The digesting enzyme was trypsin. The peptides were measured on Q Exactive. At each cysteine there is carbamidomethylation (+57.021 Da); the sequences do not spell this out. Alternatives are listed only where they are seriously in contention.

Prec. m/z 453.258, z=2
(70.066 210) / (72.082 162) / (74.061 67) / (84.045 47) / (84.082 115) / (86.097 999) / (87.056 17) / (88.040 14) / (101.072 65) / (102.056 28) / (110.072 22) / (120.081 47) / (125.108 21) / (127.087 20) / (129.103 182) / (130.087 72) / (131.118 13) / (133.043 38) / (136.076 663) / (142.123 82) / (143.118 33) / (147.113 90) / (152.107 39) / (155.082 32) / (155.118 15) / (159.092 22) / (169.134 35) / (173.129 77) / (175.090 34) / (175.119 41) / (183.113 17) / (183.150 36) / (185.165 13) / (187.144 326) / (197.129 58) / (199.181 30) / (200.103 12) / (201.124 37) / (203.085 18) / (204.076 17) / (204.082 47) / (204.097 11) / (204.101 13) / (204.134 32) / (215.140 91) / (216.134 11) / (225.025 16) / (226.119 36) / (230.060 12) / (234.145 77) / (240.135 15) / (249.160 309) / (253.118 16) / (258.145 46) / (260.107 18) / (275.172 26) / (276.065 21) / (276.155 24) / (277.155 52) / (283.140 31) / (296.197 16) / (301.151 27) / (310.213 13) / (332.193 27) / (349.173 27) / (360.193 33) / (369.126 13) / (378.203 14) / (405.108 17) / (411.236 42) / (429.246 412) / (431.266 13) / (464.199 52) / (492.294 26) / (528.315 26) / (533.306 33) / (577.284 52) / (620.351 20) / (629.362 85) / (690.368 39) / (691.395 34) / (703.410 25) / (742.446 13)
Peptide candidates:
* YITPVQGK (confidence 90%)
PTMs: none | Chemical formula: C42H68N10O12 | Intensity explained: 58% | Backbone bonds with an ion: 7 of 7 | Observed mass: 904.501 Da | Peptide ends: one end was not made by the enzyme | Order not shown by the fragments: none
Fragment ions: immonium P (70.066), immonium V (72.082), immonium T (74.061), immonium Q-NH3 (84.045), immonium K-NH3 (84.082), immonium L/I (86.097), immonium Q (101.072), y1-H2O (129.103), y1-NH3 (130.087), immonium Y (136.076), y1 (147.113), int PV-CO (169.134), int PV (197.129), y2 (204.134), y4^2 (216.134), a2 (249.160), b2 (277.155), y3 (332.193), b3-H2O (360.193), b3 (378.203), y4 (431.266), y5 (528.315), y6 (629.362), y7 (742.446)
Another precursor seems to contribute: LTIIDDSK, charge 2, m/z 452.75; its peaks: b2 (215.140), y2 (234.145), y3 (349.173), y4 (464.199), y5 (577.284), y6 (690.368)